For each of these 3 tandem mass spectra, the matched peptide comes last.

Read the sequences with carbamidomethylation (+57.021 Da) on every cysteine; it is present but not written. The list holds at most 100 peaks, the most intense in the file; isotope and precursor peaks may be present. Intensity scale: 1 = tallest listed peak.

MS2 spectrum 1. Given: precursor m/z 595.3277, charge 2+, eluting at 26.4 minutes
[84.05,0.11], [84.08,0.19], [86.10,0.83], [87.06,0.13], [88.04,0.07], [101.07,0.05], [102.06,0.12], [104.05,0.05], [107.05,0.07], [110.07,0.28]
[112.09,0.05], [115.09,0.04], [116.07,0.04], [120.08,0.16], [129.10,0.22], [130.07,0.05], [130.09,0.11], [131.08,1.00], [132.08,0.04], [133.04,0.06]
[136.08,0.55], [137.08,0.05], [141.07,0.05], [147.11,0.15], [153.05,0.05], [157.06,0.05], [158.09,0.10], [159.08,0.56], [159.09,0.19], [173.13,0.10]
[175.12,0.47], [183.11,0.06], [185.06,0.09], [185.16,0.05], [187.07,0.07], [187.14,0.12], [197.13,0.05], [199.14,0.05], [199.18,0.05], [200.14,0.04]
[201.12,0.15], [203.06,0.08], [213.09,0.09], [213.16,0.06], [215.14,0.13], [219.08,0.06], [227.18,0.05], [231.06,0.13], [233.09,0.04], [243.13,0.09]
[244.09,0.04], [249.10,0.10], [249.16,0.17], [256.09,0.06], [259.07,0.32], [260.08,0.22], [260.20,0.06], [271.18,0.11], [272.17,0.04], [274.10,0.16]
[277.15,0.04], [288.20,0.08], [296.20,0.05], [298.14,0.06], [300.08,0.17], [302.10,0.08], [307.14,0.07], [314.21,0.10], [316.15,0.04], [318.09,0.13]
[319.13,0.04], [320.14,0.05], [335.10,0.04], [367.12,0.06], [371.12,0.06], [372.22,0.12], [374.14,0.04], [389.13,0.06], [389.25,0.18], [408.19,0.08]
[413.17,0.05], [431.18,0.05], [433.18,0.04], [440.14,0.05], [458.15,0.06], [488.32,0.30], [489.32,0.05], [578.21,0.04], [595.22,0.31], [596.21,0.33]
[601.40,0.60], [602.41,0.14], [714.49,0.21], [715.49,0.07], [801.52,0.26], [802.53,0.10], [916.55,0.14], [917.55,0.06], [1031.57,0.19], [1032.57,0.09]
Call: SADDSIIVTLR (prob. 99%)
Mass error: +4.9 ppm
Protein match: Cysteine proteinase 1, mitochondrial (LAP3, Q01532)
Taxon: Saccharomyces cerevisiae
Observed mass: 1188.641 Da
Residues whose order the peaks leave open: S1-A2
Matched peaks: 86.10: imm(L/I), 88.04: imm(D), 112.09: imm(R-NH3), 131.08: a2, 132.08: a2 isotope, 141.07: b2-H2O, 158.09: y1-NH3, 159.08: b2, 173.13: internal SI-CO, 175.12: y1, 183.11: internal SI-H2O, 185.06: internal DS-H2O, 185.16: internal IV-CO, 187.07: internal AD, 187.14: internal TL-CO, 197.13: internal TL-H2O, 199.18: internal II-CO, 201.12: internal SI, 203.06: internal DS, 213.16: internal IV, 215.14: internal TL, 227.18: internal II, 231.06: internal DD, 256.09: b3-H2O, 271.18: y2-NH3, 274.10: b3, 288.20: y2, 296.20: internal SII-H2O, 298.14: internal DSI-H2O, 300.08: internal DDS-H2O, 302.10: internal ADD, 314.21: internal SII, 316.15: internal DSI, 318.09: internal DDS, 371.12: b4-H2O, 372.22: y3-NH3, 389.13: b4, 389.25: y3, 431.18: internal DDSI, 458.15: b5-H2O, 488.32: y4, 489.32: y4 isotope, 601.40: y5, 602.41: y5 isotope, 714.49: y6, 715.49: y6 isotope, 801.52: y7, 802.53: y7 isotope, 916.55: y8, 917.55: y8 isotope, 1031.57: y9, 1032.57: y9 isotope

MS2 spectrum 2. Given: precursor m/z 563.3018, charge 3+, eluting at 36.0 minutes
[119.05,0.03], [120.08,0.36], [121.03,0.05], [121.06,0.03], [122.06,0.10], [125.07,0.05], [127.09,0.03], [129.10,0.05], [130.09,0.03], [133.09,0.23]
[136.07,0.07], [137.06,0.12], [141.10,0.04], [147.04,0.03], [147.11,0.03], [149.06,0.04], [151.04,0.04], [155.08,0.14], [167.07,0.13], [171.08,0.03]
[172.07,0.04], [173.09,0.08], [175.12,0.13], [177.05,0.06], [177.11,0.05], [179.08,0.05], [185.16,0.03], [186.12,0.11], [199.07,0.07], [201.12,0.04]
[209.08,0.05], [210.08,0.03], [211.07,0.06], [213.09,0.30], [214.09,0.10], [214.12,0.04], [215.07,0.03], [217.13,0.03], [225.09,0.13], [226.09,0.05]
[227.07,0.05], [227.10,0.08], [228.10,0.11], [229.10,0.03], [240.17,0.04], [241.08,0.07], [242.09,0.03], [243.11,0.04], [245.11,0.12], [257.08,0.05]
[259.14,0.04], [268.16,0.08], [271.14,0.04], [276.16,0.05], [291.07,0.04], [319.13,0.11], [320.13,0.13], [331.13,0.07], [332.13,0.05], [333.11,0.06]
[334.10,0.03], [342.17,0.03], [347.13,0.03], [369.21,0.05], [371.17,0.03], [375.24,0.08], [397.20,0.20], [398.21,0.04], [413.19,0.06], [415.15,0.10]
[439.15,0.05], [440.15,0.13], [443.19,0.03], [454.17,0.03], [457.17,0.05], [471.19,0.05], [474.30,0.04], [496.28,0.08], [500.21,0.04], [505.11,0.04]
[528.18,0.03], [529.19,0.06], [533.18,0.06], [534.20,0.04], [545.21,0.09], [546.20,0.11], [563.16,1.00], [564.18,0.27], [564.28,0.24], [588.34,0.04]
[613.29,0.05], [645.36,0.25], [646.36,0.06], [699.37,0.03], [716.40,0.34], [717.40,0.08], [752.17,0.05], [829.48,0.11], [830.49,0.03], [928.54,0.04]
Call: ESFPGLEVIAGNVVTR (prob. 99%)
Mass error: -6.2 ppm
Protein match: Inosine-5'-monophosphate dehydrogenase 2 (IMD2, P38697)
Taxon: Saccharomyces cerevisiae
Observed mass: 1686.884 Da
Residues whose order the peaks leave open: E1-E7
Matched peaks: 120.08: imm(F), 175.12: y1, 199.07: b2-H2O, 243.11: internal AGN, 259.14: y2-NH3, 268.16: internal PGL, 271.14: internal GNV, 276.16: y2, 342.17: internal AGNV, 375.24: y3, 397.20: internal PGLE, 398.21: internal PGLE isotope, 443.19: b4-H2O, 474.30: y4, 496.28: internal PGLEV, 500.21: b5-H2O, 588.34: y5, 613.29: b6-H2O, 645.36: y6, 646.36: y6 isotope, 699.37: y7-NH3, 716.40: y7, 717.40: y7 isotope, 829.48: y8, 830.49: y8 isotope, 928.54: y9

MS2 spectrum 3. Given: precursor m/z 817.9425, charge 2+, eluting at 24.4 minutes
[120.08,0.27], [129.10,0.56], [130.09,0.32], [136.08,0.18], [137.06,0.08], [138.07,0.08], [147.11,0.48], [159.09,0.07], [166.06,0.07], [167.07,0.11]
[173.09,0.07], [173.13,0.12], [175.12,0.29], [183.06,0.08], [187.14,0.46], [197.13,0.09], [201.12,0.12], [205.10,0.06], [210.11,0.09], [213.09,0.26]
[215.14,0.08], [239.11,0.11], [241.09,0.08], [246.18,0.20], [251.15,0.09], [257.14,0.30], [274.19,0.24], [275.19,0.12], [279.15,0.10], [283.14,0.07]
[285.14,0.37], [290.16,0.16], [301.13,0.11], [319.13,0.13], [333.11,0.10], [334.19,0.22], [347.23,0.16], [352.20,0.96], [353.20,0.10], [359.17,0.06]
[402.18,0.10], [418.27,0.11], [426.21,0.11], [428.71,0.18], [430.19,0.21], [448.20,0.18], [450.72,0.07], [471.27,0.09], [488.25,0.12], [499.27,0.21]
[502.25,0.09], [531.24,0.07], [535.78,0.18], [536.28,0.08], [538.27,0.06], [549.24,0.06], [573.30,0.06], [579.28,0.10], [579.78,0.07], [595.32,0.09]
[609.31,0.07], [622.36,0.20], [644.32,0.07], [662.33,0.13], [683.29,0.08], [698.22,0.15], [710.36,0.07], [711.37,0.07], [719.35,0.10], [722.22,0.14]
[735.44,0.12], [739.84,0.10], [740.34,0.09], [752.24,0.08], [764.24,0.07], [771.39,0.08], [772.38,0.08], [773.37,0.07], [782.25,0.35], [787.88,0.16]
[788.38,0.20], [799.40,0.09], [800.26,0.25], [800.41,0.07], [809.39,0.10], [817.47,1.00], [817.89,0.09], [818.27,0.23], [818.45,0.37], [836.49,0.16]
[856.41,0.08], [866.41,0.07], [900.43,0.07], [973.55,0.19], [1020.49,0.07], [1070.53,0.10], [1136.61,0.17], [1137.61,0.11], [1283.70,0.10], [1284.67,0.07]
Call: TIHFYHTLGFATVK (prob. 99%)
Mass error: +5.4 ppm
Protein match: ATP-dependent 6-phosphofructokinase subunit alpha (PFK1, P16861)
Taxon: Saccharomyces cerevisiae
Observed mass: 1633.870 Da
Residues whose order the peaks leave open: T1-I2
Matched peaks: 120.08: imm(F), 129.10: y1-H2O, 130.09: y1-NH3, 136.08: imm(Y), 147.11: y1, 187.14: a2, 197.13: b2-H2O, 215.14: b2, 246.18: y2, 334.19: b3-H2O, 347.23: y3, 352.20: b3, 353.20: b3 isotope, 402.18: internal YHT, 418.27: y4, 448.20: internal HFY, 450.72: b7^2, 471.27: a4, 499.27: b4, 535.78: b9^2, 536.28: b9^2 isotope, 549.24: internal FYHT, 609.31: b10^2, 622.36: y6, 644.32: b5-H2O, 662.33: b5, 735.44: y7, 771.39: a6, 799.40: b6, 800.41: b6 isotope, 836.49: y8, 900.43: b7, 973.55: y9, 1070.53: b9, 1136.61: y10, 1283.70: y11

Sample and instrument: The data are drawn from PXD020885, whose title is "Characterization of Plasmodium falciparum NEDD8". The sample was obtained from Saccharomyces cerevisiae. Sample details: strain: BY4741; material: anti-HA immunoprecipitate of cell lysate; genotype: rub1 deletion expressing HA-tagged P. falciparum NEDD8; treatment: anti-HA immunoprecipitation; medium: YPD; extract: in-gel tryptic digest. Protease: trypsin. Instrument = Q Exactive HF; fragmentation = HCD.